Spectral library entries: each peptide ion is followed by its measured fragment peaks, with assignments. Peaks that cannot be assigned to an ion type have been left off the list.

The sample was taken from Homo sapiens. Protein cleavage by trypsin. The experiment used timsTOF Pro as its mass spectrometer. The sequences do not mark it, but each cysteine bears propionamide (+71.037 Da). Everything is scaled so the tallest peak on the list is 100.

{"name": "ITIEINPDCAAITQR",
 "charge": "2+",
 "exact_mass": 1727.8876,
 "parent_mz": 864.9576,
 "msms": [[310.217, 18, "b3-H2O"], [344.182, 11, "int(TIE)"], [404.226, 17, "y3"], [429.269, 20, "a4"], [457.267, 67, "b4"], [470.260, 13, "int(IEIN)"], [542.355, 9, "a5"], [552.341, 9, "b5-H2O"], [570.350, 20, "b5"], [588.354, 8, "y5"], [636.828, 8, "y11++"], [659.390, 10, "y6"], [666.383, 12, "b6-H2O"], [667.364, 9, "b6-NH3"], [684.398, 40, "b6"], [833.431, 15, "y7"], [1045.508, 100, "y9"], [1159.550, 71, "y10"], [1272.631, 12, "y11"], [1273.643, 17, "y11 M+1"]]}
Chance of being right: 99%

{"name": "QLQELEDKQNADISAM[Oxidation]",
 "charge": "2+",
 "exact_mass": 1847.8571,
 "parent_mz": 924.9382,
 "msms": [[237.093, 12, "y2"], [324.125, 100, "y3"], [353.180, 19, "b3-NH3"], [370.210, 16, "b3"], [419.199, 11, "y4-H2O"], [437.208, 24, "y4"], [482.225, 18, "b4-NH3"], [552.231, 20, "y5"], [595.313, 12, "b5-NH3"], [612.329, 22, "b5"], [640.315, 10, "b11-H2O++"], [675.816, 10, "y12++"], [698.324, 27, "b12-NH3++"], [706.839, 27, "b12++"], [737.326, 11, "y7"], [741.376, 21, "b6"], [797.888, 16, "b14-H2O++"], [798.386, 25, "b14-NH3++"], [804.362, 17, "y14++"], [833.906, 14, "b15-NH3++"], [856.398, 17, "b7"], [915.933, 46, "parent-H2O++"], [916.425, 61, "parent-NH3++"], [1108.514, 17, "y10"], [1112.568, 20, "b9"], [1226.595, 10, "b10"], [1350.612, 13, "y12"], [1412.659, 13, "b12"], [1525.739, 14, "b13"], [1526.746, 23, "b13 M+1"]]}
Chance of being right: 99%

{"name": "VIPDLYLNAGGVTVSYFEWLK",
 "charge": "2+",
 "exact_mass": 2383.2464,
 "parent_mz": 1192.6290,
 "msms": [[326.168, 6, "int(IPD)"], [425.238, 13, "b4"], [538.323, 16, "b5"], [575.323, 19, "y4"], [701.386, 48, "b6"], [722.378, 7, "y5"], [814.465, 16, "b7"], [972.481, 14, "y7"], [999.545, 31, "b9"], [1071.544, 7, "y8"], [1086.557, 67, "y19++"], [1087.054, 100, "y19++ M+1"], [1172.593, 7, "y9"], [1183.628, 8, "parent-H2O++"], [1385.724, 13, "y12"], [1412.773, 5, "b14"]]}
Chance of being right: 99%

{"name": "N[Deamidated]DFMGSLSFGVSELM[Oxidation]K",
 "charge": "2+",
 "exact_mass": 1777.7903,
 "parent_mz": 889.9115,
 "msms": [[350.132, 39, "a3"], [378.131, 75, "b3"], [407.235, 25, "y3"], [509.171, 44, "b4"], [566.191, 24, "b5"], [623.309, 67, "y5"], [653.225, 52, "b6"], [701.335, 37, "y13++"], [722.379, 34, "y6"], [748.299, 41, "b7-H2O"], [779.401, 75, "y7"], [835.327, 27, "b8-H2O"], [880.903, 23, "parent-H2O++"], [926.476, 54, "y8"], [1013.499, 100, "y9"], [1206.637, 30, "y12-CH4SO"], [1270.630, 66, "y12"], [1271.640, 76, "y12 M+1"]]}
Chance of being right: 98%